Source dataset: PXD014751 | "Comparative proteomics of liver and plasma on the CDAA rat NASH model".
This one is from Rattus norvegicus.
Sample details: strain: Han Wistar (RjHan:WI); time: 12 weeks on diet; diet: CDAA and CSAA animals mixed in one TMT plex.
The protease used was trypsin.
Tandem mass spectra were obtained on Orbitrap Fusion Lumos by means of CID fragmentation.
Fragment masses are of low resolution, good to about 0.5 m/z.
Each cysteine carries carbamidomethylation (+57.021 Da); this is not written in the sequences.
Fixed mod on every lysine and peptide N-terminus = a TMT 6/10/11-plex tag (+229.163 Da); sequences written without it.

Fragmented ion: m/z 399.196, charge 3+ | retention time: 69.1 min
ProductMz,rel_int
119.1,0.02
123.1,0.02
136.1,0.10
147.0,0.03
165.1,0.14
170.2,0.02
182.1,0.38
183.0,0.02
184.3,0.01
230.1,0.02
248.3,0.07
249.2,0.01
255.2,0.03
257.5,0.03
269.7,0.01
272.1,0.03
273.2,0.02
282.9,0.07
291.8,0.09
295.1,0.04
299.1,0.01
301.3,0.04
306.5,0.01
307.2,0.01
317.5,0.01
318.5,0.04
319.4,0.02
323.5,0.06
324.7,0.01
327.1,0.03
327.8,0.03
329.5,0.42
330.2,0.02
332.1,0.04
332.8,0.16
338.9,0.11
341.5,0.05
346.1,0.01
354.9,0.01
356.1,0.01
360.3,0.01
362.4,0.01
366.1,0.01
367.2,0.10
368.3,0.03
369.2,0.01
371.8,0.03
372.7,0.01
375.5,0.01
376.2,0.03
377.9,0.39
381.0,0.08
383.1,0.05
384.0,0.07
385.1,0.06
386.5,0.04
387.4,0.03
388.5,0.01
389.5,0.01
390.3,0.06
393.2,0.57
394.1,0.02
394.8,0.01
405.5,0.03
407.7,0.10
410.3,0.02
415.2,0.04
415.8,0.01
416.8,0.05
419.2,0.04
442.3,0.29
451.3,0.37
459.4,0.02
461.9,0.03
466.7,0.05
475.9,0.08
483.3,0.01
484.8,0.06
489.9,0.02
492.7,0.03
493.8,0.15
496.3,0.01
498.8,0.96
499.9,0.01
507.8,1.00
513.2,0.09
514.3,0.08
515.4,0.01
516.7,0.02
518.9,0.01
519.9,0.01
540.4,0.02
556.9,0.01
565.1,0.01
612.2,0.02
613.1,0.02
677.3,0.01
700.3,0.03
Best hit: HM[Oxidation]YHSLY (0.95)
Modified residues: oxidation on M2
Elemental formula: C52[13C]4H79N12[15N]O14S
Intensity explained: 55%
Bonds covered: 4 of 6
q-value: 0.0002
Termini: one end was not made by the enzyme
Explained peaks:
- 182.1: y1 +Y
- 295.1: y2 +L
- 415.2: y6 2+
- 367.2: b1 +H
- 407.7: b4 2+ +M[Oxidation]YH
- 451.3: b5 2+ +S
- 507.8: b6 2+ +L
- 442.3: b5-H2O 2+
- 498.8: b6-H2O 2+
- 332.8: y5-H2O 2+ or b6-H2O 3+
- 338.9: b6 3+ or b3 2+
- 393.2: precursor-H2O 3+
- 136.1: imm. Y
- 368.3: b1 isotope